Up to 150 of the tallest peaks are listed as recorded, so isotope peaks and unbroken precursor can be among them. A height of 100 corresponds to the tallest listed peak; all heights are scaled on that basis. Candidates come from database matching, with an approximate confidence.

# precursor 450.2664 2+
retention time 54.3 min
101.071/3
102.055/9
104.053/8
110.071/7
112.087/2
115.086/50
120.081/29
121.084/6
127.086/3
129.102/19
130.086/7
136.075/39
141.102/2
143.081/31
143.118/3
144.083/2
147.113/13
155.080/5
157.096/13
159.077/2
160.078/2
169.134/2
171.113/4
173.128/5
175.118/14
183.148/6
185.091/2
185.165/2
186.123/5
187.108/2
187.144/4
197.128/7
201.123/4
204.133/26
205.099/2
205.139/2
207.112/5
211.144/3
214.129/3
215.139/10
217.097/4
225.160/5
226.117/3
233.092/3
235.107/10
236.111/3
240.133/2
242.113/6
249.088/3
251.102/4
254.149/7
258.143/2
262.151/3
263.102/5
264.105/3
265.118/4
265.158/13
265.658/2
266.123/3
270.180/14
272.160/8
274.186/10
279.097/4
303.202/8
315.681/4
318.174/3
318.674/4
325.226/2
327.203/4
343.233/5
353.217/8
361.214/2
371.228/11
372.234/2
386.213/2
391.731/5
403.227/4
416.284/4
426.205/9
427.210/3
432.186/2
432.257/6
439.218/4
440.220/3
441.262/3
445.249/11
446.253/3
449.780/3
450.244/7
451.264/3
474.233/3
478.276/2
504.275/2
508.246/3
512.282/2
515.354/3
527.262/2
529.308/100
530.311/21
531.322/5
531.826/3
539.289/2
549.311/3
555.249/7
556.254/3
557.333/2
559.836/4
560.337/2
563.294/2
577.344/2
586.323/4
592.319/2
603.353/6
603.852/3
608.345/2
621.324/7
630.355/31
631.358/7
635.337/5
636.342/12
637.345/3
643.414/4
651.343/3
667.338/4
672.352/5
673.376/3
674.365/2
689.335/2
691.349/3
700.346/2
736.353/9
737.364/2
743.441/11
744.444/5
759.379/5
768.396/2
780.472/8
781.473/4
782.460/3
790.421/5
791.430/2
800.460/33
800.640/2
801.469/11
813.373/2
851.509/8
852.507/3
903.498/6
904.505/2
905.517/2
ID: VGLTPASVR (99%)
Mods: none | Theoretical neutral mass: 898.5236 Da | Explained intensity: 36% | Bond coverage: 7 of 8 | Measured neutral mass: 898.518 Da | Residues the ladder does not order: A6-S7
What each peak is: 529.31 is y5 | 800.46 is y8 | 630.36 is y6 | 530.31 is y5 13C | 129.10 is a2 | 175.12 is y1 | 270.18 is b3 | 157.10 is b2 | 265.16 is y5(2+) | 371.23 is b4 | 801.47 is y8 13C | 743.44 is y7 | 274.19 is y2 | 353.22 is b4-H2O | 272.16 is int. GLT | 631.36 is y6 13C | 254.15 is int. GLT-H2O | 432.26 is y4 | 744.44 is y7 13C | 391.73 is y8-H2O(2+) | 343.23 is a4 | 315.68 is y6(2+) | 441.26 is parent-H2O(2+) | 512.28 is y5-NH3 | 265.66 is y5(2+) 13C | 258.14 is int. ASV | 112.09 is imm R-NH3 | 372.23 is b4 13C | 240.13 is int. ASV-H2O
Probable co-eluting peptide: AASGPLAHQVLVGK, charge 3, m/z 449.93; its peaks: 143.08 is b2 | 147.11 is y1 | 204.13 is y2 | 303.20 is y3 | 416.28 is y4 | 515.35 is y5 | 643.41 is y6 | 780.47 is y7 | 851.51 is y8

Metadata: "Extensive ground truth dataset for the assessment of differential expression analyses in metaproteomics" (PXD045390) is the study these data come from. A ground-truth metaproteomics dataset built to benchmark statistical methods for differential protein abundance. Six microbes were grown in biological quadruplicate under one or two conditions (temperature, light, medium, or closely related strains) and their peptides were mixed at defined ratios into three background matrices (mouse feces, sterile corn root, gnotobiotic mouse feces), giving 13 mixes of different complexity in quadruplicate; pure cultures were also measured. Digested with trypsin. Recorded with HCD fragmentation (instrument: Orbitrap Exploris 480).